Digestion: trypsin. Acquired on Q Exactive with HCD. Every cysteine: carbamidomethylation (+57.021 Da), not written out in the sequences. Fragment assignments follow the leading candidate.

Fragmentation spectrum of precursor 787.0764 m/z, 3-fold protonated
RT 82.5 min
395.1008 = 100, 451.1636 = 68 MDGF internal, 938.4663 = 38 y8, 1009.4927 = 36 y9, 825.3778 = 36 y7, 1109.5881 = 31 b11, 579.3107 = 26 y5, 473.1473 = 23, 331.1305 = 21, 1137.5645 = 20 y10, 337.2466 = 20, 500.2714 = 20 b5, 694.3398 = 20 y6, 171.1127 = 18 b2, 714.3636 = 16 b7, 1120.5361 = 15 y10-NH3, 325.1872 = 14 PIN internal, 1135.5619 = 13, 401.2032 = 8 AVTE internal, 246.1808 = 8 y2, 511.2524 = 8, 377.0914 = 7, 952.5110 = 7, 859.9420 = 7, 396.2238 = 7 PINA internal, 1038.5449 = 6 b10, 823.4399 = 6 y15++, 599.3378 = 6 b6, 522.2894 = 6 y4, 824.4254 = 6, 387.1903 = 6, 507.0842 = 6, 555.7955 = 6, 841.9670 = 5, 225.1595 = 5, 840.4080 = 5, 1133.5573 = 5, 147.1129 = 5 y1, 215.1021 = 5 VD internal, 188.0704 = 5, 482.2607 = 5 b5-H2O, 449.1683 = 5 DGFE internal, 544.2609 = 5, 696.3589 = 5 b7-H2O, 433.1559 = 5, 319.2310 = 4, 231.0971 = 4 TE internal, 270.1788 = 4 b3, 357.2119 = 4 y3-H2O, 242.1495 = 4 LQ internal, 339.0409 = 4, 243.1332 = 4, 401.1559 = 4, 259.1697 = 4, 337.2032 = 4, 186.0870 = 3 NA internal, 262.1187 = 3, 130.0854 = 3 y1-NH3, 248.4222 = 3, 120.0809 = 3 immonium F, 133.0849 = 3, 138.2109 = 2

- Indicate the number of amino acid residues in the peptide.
  A total of 22 residues.

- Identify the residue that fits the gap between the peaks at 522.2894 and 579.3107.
  They sit 57.0213 apart, and that matches glycine (G) (residue mass 57.0215).

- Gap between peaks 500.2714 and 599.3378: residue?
  Delta = 99.0664; match: valine (V) (residue mass 99.0684).

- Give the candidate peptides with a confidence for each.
  VAVTEVDPINALQALMDGFEVK (high)

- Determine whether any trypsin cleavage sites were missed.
  None.

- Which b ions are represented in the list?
  b2, b3, b5, b6, b7, b10 and b11.

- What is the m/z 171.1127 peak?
  m/z 171.1127 = b2; the first 2 residues (VA), charge 1+.

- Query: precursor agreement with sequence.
  Calc. m/z 787.0786, error -2.8 ppm.